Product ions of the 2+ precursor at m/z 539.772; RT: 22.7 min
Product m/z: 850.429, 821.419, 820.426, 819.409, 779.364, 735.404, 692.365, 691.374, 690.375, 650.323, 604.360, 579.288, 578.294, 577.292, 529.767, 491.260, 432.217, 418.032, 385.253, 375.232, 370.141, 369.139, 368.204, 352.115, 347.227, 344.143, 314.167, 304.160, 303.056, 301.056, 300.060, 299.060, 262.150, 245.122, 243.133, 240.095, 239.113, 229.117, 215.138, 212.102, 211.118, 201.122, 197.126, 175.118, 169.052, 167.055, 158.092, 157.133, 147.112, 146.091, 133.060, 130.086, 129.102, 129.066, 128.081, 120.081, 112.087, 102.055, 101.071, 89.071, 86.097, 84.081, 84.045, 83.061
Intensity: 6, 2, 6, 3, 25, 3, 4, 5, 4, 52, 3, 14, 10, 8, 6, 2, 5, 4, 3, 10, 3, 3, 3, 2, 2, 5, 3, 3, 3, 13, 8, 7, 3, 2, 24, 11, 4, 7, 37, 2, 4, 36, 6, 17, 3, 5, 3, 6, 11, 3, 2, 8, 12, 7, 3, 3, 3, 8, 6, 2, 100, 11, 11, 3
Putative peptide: DLDMKETVK
Certainty: 0.95
Modifications: none | Formula: C45H79N11O17S | Monoisotopic mass: 1077.5376 Da | Cleavages seen: 5 of 8 | Source protein: Pup deamidase/depupylase (dop, A0A0K2GGI6) | Protein positions: 295-303 | Protein's organism: Nitrospira moscoviensis | Precursor neutral mass: 1077.529 Da | Residues whose order the peaks leave open: D1-L2, K5-E6, T7-V8
Assigned peaks: immonium L/I at 86.097 | a2+ at 201.122 | y1-H2O+ at 129.102 | immonium K-NH3 at 84.081 | immonium E-H2O at 84.045 | y1+ at 147.112 | y1-NH3+ at 130.086 | immonium E at 102.055 | b2+ at 229.117 | y7+ at 850.429 | b3+ at 344.143 | y6+ at 735.404 | y5+ at 604.360 | y6++ at 368.204 | y3+ at 347.227

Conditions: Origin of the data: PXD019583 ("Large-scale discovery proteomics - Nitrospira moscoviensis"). organism=Nitrospira moscoviensis. Sample details: run type: fraction series; strain: M-1; genome: NZ_CP011801.1; material: cells; medium: NOB mineral salts medium with nitrite; setting: membrane bioreactor, steady state; extract: soluble protein fraction, high pH reversed-phase fractionated; fraction: high pH fraction 1. Cleavage enzyme: trypsin. The instrument used was Q Exactive.